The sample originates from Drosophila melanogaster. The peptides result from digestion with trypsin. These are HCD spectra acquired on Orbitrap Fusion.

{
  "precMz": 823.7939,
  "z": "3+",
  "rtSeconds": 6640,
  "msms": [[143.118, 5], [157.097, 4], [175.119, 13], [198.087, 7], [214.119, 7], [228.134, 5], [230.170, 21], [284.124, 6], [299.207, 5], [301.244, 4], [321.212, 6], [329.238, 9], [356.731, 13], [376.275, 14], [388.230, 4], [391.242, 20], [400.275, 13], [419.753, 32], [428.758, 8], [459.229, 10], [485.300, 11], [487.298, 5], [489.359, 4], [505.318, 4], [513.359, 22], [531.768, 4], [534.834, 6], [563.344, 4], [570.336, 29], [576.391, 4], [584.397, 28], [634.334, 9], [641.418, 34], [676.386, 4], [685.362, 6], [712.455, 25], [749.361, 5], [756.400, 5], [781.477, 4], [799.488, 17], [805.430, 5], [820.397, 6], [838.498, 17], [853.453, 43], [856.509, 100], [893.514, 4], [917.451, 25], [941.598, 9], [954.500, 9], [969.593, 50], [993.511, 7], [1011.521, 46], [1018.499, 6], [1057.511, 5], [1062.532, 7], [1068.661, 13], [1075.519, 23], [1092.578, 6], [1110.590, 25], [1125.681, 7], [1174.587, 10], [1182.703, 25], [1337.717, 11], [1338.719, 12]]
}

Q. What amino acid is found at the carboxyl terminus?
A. Arginine [R].

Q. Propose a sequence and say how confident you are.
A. [+229.1629]-VALAGASGLVGGIVGTPADM[+15.9949]VNVR, 99%

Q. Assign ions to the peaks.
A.
  157.097 internal VG
  175.119 y1+
  214.119 internal VN
  228.134 internal GGI
  230.170 tag ion
  284.124 internal PAD
  301.244 a1+
  329.238 b1+
  388.230 y3+
  400.275 b2+
  459.229 y8++
  487.298 y4+
  513.359 b3+
  570.336 y5-CH4SO+
  584.397 b4+
  634.334 y5+
  641.418 b5+
  685.362 y6-CH4SO+
  712.455 b6+
  749.361 y6+
  756.400 y7-CH4SO+
  781.477 b7-H2O+
  799.488 b7+
  820.397 y7+
  838.498 b8-H2O+
  853.453 y8-CH4SO+
  856.509 b8+
  917.451 y8+
  941.598 a9+
  954.500 y9-CH4SO+
  969.593 b9+
  1011.521 y10-CH4SO+
  1018.499 y9+
  1057.511 y10-H2O+
  1068.661 b10+
  1075.519 y10+
  1110.590 y11-CH4SO+
  1125.681 b11+
  1174.587 y11+
  1182.703 b12+
  1337.717 y14-CH4SO+
  1338.719 y14-CH4SO+ 13C

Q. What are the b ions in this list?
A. b1, b2, b3, b4, b5, b6, b7, b8, b9, b10, b11 and b12.

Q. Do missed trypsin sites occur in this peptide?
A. None present.

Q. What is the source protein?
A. BcDNA.GH02431 (Dic1, Q9Y166), residues 97 to 120.